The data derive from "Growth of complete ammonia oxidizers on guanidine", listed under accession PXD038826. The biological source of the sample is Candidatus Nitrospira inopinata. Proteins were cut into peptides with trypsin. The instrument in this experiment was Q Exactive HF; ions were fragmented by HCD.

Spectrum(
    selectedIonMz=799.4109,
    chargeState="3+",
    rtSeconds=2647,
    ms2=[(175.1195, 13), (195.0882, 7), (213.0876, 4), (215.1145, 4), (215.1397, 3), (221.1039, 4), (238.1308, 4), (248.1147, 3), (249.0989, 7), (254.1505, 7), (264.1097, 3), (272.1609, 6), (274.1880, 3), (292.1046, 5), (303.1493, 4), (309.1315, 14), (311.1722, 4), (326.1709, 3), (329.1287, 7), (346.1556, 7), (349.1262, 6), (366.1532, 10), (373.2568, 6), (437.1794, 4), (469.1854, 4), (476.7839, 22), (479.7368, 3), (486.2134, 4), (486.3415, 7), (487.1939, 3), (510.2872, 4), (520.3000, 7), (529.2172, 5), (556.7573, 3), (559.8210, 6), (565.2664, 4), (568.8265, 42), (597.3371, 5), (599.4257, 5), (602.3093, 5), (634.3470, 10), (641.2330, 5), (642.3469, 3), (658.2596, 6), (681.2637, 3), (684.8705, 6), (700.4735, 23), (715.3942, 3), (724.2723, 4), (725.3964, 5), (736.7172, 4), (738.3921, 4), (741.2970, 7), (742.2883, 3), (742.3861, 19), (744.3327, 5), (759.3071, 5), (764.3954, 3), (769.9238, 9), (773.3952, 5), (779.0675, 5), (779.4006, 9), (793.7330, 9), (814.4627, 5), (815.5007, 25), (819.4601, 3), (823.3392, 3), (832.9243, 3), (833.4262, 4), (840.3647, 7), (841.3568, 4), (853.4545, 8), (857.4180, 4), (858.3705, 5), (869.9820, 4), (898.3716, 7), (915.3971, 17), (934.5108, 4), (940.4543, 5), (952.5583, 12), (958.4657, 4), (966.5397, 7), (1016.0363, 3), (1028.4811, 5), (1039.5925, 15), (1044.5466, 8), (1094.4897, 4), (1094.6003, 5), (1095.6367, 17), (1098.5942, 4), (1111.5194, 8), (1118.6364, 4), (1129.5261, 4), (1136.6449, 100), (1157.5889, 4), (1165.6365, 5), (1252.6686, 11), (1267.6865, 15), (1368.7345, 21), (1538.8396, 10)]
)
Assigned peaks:
  175.1195 y1 +R
  274.1880 y2 +V
  373.2568 y3 +V
  486.3415 y4 +I
  599.4257 y5 +I
  700.4735 y6 +T
  815.5007 y7 +D
  952.5583 y8 +H
  476.7839 y8^2+
  1039.5925 y9 +S
  520.3000 y9^2+
  1136.6449 y10 +P
  568.8265 y10^2+
  1267.6865 y11 +M
  634.3470 y11^2+
  1368.7345 y12 +T
  684.8705 y12^2+
  1538.8396 y14 +GI
  769.9238 y14^2+
  819.4601 y15^2+ +V
  869.9820 y16^2+ +T
  934.5108 y17^2+ +E
  1016.0363 y18^2+ +Y
  1044.5466 y19^2+ +G
  742.3861 y20^3+ +H
  309.1315 b2 +(+43.01)-QH
  366.1532 b3 +G
  529.2172 b4 +Y
  658.2596 b5 +E
  759.3071 b6 +T
  858.3705 b7 +V
  915.3971 b8 +G
  1028.4811 b9 +I
  1129.5261 b10 +T
  565.2664 b10^2+
  1118.6364 y10-H2O
  559.8210 y10-H2O^2+
  292.1046 b2-NH3
  349.1262 b3-NH3
  641.2330 b5-NH3
  741.2970 b6-H2O
  742.2883 b6-NH3
  840.3647 b7-H2O
  841.3568 b7-NH3
  898.3716 b8-NH3
  1111.5194 b10-H2O
  556.7573 b10-NH3^2+
  793.7330 prec-NH3^3+
  195.0882 HG internal
  215.1397 IT internal
  254.1505 GIT-H2O internal
  272.1609 GIT internal
  437.1794 PSHD internal
  487.1939 HGYE internal
Top candidate: (+43.01)-QHGYETVGITMPSHDTIIVVR
Probability: 85%
Close rivals: none in contention
Molecular formula: C104H166N30O33S | Calculated monoisotopic mass: 2395.1954 Da | Precursor mass error: +6.4 ppm | Source protein: EfeO-type cupredoxin-like domain-containing protein (NITINOP_0638, A0A0S4KQI3) | Neutral mass: 2395.211 Da | Order not shown by the fragments: none